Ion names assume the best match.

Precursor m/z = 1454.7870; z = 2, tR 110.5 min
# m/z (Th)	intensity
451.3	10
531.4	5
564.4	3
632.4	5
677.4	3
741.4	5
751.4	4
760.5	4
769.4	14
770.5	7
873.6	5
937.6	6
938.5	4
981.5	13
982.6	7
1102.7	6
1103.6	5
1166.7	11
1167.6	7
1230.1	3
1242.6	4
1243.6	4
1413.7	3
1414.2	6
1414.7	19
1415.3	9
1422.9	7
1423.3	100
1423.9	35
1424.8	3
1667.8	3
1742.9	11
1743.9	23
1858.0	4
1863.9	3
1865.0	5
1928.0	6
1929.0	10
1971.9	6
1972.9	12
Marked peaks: b4 (769.4); b6 (981.5); y7 (1166.7); b13 (1742.9); y1 (451.3); y7 isotope (1167.6); b6 isotope (982.6); b4 isotope (770.5); y14 (1928.0); b15 (1971.9); y5 (937.6); a4 (741.4); b2 (531.4); b3 (632.4); y5 isotope (938.5); b4-H2O (751.4); b8 (1242.6); b10 (1413.7); y2 (564.4); y3 (677.4)
Proposed sequence: [TMTpro]-IITHPN[Deamidated]FNGNTLDNDIM[Oxidation]LIK[TMTpro] - 70%; [TMTpro]-IITHPNFN[Deamidated]GNTLDNDIM[Oxidation]LIK[TMTpro] - 20%
Same sequence; the site is what is uncertain.
Protein match: Trypsin (P00761) | Location: 78-97 | Species: Sus scrofa

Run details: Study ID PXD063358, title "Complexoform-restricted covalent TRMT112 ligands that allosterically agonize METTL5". Sample organism: Homo sapiens. The sample was digested using trypsin. Fragmentation used: CID. Fragment m/z values are accurate only to about 0.5.